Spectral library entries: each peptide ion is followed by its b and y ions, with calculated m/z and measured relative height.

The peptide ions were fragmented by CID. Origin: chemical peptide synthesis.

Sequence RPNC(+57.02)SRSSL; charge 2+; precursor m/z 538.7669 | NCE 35
219.13 <7> y2+
254.16 <15> b2+
275.15 <1> y5++
306.17 <5> y3+
368.20 <5> b3+
386.19 <51> b6++
412.19 <10> y7++
429.70 <15> b7++
460.72 <22> y8++
462.27 <3> y4+
473.22 <100> b8++
528.23 <7> b4+
549.30 <4> y5+
615.27 <12> b5+
709.33 <8> y6+
823.37 <11> y7+
920.43 <44> y8+

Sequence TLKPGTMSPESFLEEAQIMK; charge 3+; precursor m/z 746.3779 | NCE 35
215.14 <1> b2+
278.15 <10> y2+
343.23 <5> b3+
391.24 <16> y3+
457.24 <2> b9++
481.25 <6> y8++
497.31 <1> b5+
519.30 <36> y4+
521.77 <3> b10++
554.79 <5> y9++
565.28 <5> b11++
590.33 <28> y5+
598.36 <5> b6+
638.82 <11> b12++
662.83 <1> y11++
695.36 <16> b13++
711.35 <47> y12++
719.38 <49> y6+
729.40 <13> b7+
754.87 <1> y13++
759.88 <5> b14++
816.43 <23> b8+
820.39 <2> y14++
824.40 <10> b15++
848.42 <100> y7+
859.92 <9> b16++
870.91 <2> y15++
913.48 <2> b9+
923.95 <25> b17++
947.95 <50> y17++
961.50 <49> y8+
980.49 <29> b18++
1012.00 <25> y18++
1042.52 <8> b10+
1046.01 <38> b19++
1108.57 <10> y9+
1129.56 <5> b11+
1195.60 <8> y10+
1276.62 <6> b12+
1324.65 <1> y11+
1389.71 <3> b13+
1421.70 <3> y12+
1718.83 <2> b16+

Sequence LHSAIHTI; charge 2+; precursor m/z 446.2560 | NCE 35
233.15 <15> y2+
251.15 <90> b2+
330.18 <10> b6++
338.18 <5> b3+
370.21 <5> y3+
380.71 <100> b7++
389.71 <70> y7++
409.22 <10> b4+
554.33 <10> y5+
641.36 <90> y6+
659.36 <15> b6+

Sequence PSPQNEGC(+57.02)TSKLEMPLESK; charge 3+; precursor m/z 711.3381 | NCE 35
234.14 <1> y2+
573.32 <3> y5+
650.30 <100> b12++
704.36 <2> y6+
740.36 <4> y13++
804.88 <1> y14++
833.41 <2> y7+
861.91 <7> y15++
870.34 <1> b8+
925.93 <2> y16++
946.49 <3> y8+
949.93 <2> b17++
974.46 <37> y17++
1017.98 <5> y18++

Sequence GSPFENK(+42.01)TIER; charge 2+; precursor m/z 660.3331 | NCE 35
304.16 <3> y2+
417.25 <3> y3+
518.29 <9> y4+
588.31 <100> y9++
632.27 <2> b6+
688.40 <2> y5+
802.37 <9> b7+
931.48 <5> y7+
1016.50 <2> b9+
1078.55 <2> y8+
1145.55 <2> b10+

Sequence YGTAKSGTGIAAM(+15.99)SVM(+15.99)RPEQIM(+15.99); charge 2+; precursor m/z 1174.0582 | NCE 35
521.27 <8> b5+
608.30 <12> b6+
633.29 <12> y5+
766.37 <12> b8+
789.39 <15> y6+
913.93 <8> y17++
936.43 <31> y7+
970.96 <27> b19++
977.97 <12> y18++
1007.52 <19> b11+
1013.49 <8> y19++
1035.50 <31> y8+
1078.55 <27> b12+
1091.54 <100> b21++
1092.53 <12> y21++
1122.53 <19> y9+
1225.59 <8> b13+
1269.56 <12> y10+
1340.60 <15> y11+
1411.69 <35> b15+
1558.72 <8> b16+
1581.74 <12> y14+
1714.83 <12> b17+
1739.81 <12> y16+
1826.84 <19> y17+

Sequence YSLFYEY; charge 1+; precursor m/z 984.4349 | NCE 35
311.12 <5> y2+
364.19 <4> b3+
474.19 <13> y3+
511.26 <17> b4+
621.26 <16> y4+
674.32 <36> b5+
734.34 <17> y5+
803.36 <100> b6+
821.37 <3> y6+

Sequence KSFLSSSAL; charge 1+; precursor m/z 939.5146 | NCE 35
363.20 <2> b3+
464.24 <2> y5+
476.29 <12> b4+
563.32 <13> b5+
577.32 <5> y6+
650.35 <14> b6+
724.39 <5> y7+
737.38 <36> b7+
808.42 <100> b8+
811.42 <3> y8+

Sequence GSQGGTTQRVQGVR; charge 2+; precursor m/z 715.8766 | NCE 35
273.12 <5> b3+
274.19 <10> y2+
331.21 <26> y3+
387.16 <2> b5+
459.27 <57> y4+
472.28 <12> y8++
486.75 <14> b10++
488.21 <5> b6+
522.80 <14> y9++
558.34 <57> y5+
579.29 <10> b12++
579.82 <31> y11++
589.26 <10> b7+
628.82 <17> b13++
643.85 <24> y12++
687.37 <26> y13++
842.50 <2> y7+
873.42 <45> b9+
943.54 <7> y8+
972.49 <19> b10+
1044.59 <2> y9+
1100.54 <52> b11+
1101.61 <31> y10+
1157.57 <12> b12+
1158.63 <12> y11+
1256.63 <100> b13+
1286.69 <2> y12+

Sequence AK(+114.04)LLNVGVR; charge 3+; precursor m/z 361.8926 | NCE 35
175.12 <6> y1+
214.14 <4> b3++
215.64 <10> y4++
270.68 <8> b4++
272.66 <8> y5++
274.19 <16> y2+
314.18 <9> b2+
327.70 <22> b5++
329.21 <2> y6++
331.21 <100> y3+
377.23 <59> b6++
385.75 <3> y7++
405.75 <6> b7++
427.27 <7> b3+
430.28 <20> y4+
540.35 <8> b4+
544.32 <7> y5+
654.39 <23> b5+

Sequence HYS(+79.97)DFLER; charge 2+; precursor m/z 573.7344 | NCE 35
175.12 <6> y1+
282.66 <1> y4++
301.13 <30> b2+
304.16 <9> y2+
340.17 <3> y5++
365.62 <2> b5++
417.25 <8> y3+
422.16 <2> b6++
423.67 <2> y6++
468.13 <7> b3+
486.68 <9> b7++
505.20 <3> y7++
564.31 <100> y4+
583.15 <5> b4+
679.34 <21> y5+
730.22 <8> b5+
843.31 <6> b6+
846.34 <17> y6+
972.35 <9> b7+
1009.40 <6> y7+